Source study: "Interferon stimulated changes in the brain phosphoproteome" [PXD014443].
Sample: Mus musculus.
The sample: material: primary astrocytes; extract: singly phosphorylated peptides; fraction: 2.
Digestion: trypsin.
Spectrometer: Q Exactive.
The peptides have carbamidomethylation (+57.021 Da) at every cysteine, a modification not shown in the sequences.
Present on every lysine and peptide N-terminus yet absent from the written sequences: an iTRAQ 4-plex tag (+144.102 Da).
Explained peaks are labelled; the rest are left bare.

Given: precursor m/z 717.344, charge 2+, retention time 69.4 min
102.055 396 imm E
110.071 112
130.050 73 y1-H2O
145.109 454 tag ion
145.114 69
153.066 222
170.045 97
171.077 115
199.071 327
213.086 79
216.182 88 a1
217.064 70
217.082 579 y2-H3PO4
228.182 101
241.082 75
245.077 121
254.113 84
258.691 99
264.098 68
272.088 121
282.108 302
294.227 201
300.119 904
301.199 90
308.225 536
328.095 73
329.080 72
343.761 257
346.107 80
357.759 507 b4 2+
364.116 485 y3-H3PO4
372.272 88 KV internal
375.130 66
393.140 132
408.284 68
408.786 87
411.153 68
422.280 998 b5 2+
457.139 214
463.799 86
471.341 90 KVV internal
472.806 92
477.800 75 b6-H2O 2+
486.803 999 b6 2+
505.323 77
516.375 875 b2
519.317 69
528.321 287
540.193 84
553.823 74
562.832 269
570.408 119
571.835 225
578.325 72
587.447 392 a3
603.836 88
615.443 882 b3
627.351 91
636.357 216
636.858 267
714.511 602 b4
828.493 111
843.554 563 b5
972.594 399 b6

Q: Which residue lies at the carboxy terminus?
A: Glutamate (E).

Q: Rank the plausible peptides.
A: VKVVEEM(ox)S(ph)E (very strong, 99%)